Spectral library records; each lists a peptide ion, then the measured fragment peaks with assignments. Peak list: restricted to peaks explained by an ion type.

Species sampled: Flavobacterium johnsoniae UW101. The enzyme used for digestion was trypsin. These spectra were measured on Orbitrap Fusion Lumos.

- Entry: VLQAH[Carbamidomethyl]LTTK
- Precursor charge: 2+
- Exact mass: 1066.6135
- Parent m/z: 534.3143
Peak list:
129.1020 = 19.52 y1-H2O+;
130.0860 = 16.03 y1-NH3+;
147.1126 = 27.83 y1+;
185.1648 = 100.00 a2+;
213.1597 = 29.86 b2+;
230.1499 = 5.06 y2-H2O+;
242.1500 = 7.14 int. LQ;
248.1605 = 19.80 y2+;
341.2185 = 5.73 b3+;
394.1841 = 5.09 int. QAH[Carbamidomethyl];
419.2329 = 31.01 y7-H2O++;
419.7264 = 35.38 y7-NH3++;
428.2379 = 9.94 y7++;
462.2920 = 5.60 y4+;
484.7801 = 58.50 y8++;
507.2670 = 8.46 int. LQAH[Carbamidomethyl];
525.8052 = 7.45 precursor-NH3++;
606.3359 = 9.34 b5+;
656.3734 = 27.88 y5+;
709.3979 = 8.16 y6-H2O+;
719.4216 = 6.56 b6+;
727.4094 = 64.89 y6+;
802.4561 = 6.64 b7-H2O+;
837.4568 = 35.91 y7-H2O+;
838.4447 = 54.25 y7-NH3+;
855.4677 = 89.99 y7+;
903.5038 = 6.31 b8-H2O+;
921.5118 = 5.78 b8+;
968.5513 = 30.98 y8+
Confidence: good

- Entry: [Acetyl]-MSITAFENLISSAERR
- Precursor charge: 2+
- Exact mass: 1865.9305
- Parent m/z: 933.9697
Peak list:
175.1180 = 91.96 y1+;
261.0894 = 53.11 b2+;
331.2187 = 48.36 y2+;
346.1784 = 30.23 a3+;
356.1634 = 28.58 b3-H2O+;
374.1737 = 28.84 b3+;
457.2102 = 49.09 b4-H2O+;
475.2203 = 26.55 b4+;
523.2903 = 34.13 y9++;
523.7913 = 35.25 y9++ 13C;
528.2471 = 37.74 b5-H2O+;
688.3343 = 66.58 y6-NH3+;
747.3887 = 28.11 y13++;
801.4192 = 48.63 y7-NH3+;
803.9294 = 33.72 y14++;
818.4456 = 28.63 y7+;
847.4430 = 100.00 y15++;
1028.5547 = 35.32 y9-NH3+;
1157.5873 = 52.69 y10-NH3+;
1304.6500 = 67.12 y11-NH3+;
1375.6849 = 36.51 y12-NH3+;
1476.7291 = 56.44 y13-NH3+
Confidence: good

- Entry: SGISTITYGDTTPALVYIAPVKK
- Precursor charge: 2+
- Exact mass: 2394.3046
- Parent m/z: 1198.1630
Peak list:
169.0969 = 12.82 int. PA;
215.1392 = 19.74 int. TI;
258.1449 = 44.31 b3+;
275.2083 = 26.42 y2+;
282.1817 = 16.50 int. PAL;
325.2235 = 29.57 int. PVK;
345.1774 = 14.54 b4+;
381.2502 = 19.71 int. PALV;
428.2147 = 40.89 b5-H2O+;
446.2264 = 15.32 b5+;
471.3297 = 100.00 y4+;
541.2997 = 17.00 b6-H2O+;
542.3671 = 58.59 y5+;
544.3141 = 20.70 int. PALVY;
655.4510 = 15.20 y6+;
818.5146 = 62.45 y7+;
917.5792 = 14.12 y8+;
1299.8046 = 18.26 y12+;
1400.8534 = 30.88 y13+;
1401.8528 = 32.06 y13+ 13C;
1515.8817 = 15.98 y14+;
1516.8812 = 19.21 y14+ 13C;
1572.9003 = 71.58 y15+;
1573.9033 = 82.03 y15+ 13C;
1735.9619 = 30.54 y16+;
1736.9667 = 42.63 y16+ 13C;
1837.0072 = 28.86 y17+;
1838.0137 = 49.78 y17+ 13C
Confidence: firm

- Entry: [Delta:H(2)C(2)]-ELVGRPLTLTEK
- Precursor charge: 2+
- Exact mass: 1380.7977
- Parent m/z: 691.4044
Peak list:
129.1016 = 40.42 y1-H2O+;
130.0856 = 30.24 y1-NH3+;
147.1122 = 64.47 y1+;
241.1540 = 100.00 a2+;
258.1440 = 40.04 y2-H2O+;
269.1488 = 75.16 b2+;
276.1548 = 31.61 y2+;
368.2173 = 9.52 b3+;
377.2022 = 40.39 y3+;
446.7651 = 9.50 b8++;
490.2859 = 8.77 y4+;
544.8246 = 10.27 b10-H2O++;
581.3387 = 27.62 b5+;
591.3327 = 9.27 y5+;
613.8753 = 9.38 y11++;
614.3767 = 10.06 y11++ 13C;
682.3978 = 34.26 precursor-H2O++;
763.4801 = 9.90 a7+;
791.4734 = 15.74 b7+;
801.4678 = 19.62 y7+;
874.5112 = 19.80 b8-H2O+;
892.5202 = 35.67 b8+;
977.6092 = 36.81 a9+;
997.5668 = 12.30 y9-NH3+;
1005.6047 = 46.84 b9+;
1014.5891 = 35.84 y9+;
1078.6548 = 27.91 a10+;
1088.6417 = 21.11 b10-H2O+;
1095.6455 = 11.28 y10-H2O+;
1096.6318 = 11.06 y10-NH3+;
1106.6505 = 54.44 b10+;
1113.6567 = 55.69 y10+;
1207.6981 = 36.02 a11+;
1235.6925 = 58.12 b11+
Confidence: good